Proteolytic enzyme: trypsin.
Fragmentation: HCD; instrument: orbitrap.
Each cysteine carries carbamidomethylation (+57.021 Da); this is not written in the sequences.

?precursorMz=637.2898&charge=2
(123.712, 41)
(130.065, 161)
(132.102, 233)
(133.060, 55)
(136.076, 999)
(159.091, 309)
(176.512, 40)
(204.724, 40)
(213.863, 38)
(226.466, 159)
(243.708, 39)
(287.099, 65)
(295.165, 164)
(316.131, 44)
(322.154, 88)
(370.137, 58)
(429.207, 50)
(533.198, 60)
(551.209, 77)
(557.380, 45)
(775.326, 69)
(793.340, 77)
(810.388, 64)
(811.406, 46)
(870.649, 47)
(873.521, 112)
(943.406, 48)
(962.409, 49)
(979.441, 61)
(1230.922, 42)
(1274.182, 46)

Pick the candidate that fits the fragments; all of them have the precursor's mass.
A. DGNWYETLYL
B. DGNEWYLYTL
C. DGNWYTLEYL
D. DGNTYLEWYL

Final answer: D, DGNTYLEWYL. In terms of matched b and y ions, the counts are 3 for A, 2 for B, 3 for C and 5 for D.

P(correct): 0.99
Interpreted peaks: 132.102 = y1, 136.076 = Y immonium, 159.091 = W immonium, 287.099 = b3, 295.165 = y2, 316.131 = int. EW, 370.137 = b4-H2O, 533.198 = b5-H2O, 551.209 = b5, 775.326 = b7-H2O, 793.340 = b7